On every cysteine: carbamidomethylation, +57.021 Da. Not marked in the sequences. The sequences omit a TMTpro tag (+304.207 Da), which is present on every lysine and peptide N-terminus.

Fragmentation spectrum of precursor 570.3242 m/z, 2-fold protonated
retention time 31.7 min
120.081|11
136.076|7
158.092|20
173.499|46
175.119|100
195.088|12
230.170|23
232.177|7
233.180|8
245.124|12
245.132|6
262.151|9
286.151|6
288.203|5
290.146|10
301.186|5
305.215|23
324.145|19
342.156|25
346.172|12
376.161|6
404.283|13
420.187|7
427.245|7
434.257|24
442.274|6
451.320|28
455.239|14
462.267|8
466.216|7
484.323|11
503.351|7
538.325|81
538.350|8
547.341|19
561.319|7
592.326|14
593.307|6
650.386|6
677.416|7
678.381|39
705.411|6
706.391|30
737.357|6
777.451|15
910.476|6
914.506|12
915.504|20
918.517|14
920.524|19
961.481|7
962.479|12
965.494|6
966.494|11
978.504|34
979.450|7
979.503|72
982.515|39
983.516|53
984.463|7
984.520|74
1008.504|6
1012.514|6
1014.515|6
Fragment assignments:
| m/z | ion |
|---|---|
| 175.119 | y1 +R |
| 262.151 | y2 +S |
| 462.267 | y4 +VT |
| 593.307 | y5 +M |
| 706.391 | y6 +L |
| 434.257 | b1 +E |
| 547.341 | b2 +L |
| 678.381 | b3 +M |
| 777.451 | b4 +V |
| 158.092 | y1-NH3 |
| 245.124 | y2-NH3 |
| 346.172 | y3-NH3 |
| 650.386 | a3 |
| 561.319 | p-H2O^2+ |
| 305.215 | tag ion |
Peptide matches: {"ELMVTSR": 0.99}
Calculated monoisotopic mass: 1138.6341 Da | Matched intensity: 29% | Cleavages seen: 6 of 6 | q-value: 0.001 | Neutral mass: 1138.634 Da | Residues the ladder does not order: none

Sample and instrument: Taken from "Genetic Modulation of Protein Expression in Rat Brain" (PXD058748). The specimen is from Rattus norvegicus. Experimental condition: material: whole brain. The digesting enzyme was trypsin. Tandem mass spectra were obtained on Orbitrap Fusion by means of HCD fragmentation.